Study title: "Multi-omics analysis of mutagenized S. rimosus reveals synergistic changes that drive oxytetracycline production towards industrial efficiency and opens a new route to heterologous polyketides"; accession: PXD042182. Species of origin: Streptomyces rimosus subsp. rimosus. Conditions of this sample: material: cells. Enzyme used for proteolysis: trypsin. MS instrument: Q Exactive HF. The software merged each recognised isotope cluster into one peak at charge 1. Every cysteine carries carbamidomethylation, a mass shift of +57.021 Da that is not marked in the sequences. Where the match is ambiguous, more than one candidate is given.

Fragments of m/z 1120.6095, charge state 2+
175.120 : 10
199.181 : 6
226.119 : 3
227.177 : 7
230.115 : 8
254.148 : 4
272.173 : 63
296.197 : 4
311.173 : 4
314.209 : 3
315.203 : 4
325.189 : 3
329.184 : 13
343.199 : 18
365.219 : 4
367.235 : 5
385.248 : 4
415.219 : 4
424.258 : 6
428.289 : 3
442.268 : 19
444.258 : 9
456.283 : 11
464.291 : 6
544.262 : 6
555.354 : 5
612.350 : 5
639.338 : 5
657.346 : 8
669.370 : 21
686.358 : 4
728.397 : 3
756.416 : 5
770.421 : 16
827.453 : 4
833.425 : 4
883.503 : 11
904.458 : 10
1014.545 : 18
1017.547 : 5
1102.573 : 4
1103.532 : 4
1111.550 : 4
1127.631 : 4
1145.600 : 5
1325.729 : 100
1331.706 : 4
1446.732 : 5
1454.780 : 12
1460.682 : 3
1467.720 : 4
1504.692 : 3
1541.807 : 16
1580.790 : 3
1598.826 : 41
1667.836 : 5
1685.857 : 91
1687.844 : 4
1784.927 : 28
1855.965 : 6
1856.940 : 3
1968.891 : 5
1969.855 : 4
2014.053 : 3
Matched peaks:
175.120 → y1
199.181 → a2
226.119 → int GPA
227.177 → b2
230.115 → int SAA
296.197 → b3-H2O
314.209 → b3
329.184 → int SAAV
343.199 → int ISAA
367.235 → b4-H2O
385.248 → b4
428.289 → a5
444.258 → y4
456.283 → b5
555.354 → b6
612.350 → y6
669.370 → y7
770.421 → y8
883.503 → y9
1014.545 → y10
1127.631 → y11
1325.729 → y13
1454.780 → y14
1541.807 → y15
1598.826 → y16
1667.836 → y17-H2O
1685.857 → y17
1784.927 → y18
1855.965 → y19
2014.053 → y21
Rank 1: IISAAVSGSEPTIMLTGPAPATR, highly likely
Monoisotopic mass: 2239.1882 Da
Intensity explained: 68%
Backbone bonds with an ion: 17 of 22
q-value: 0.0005
Protein's organism: Streptomyces rimosus
Measured neutral mass: 2239.204 Da
Order not shown by the fragments: P11-T12, P18-A19, P20-T22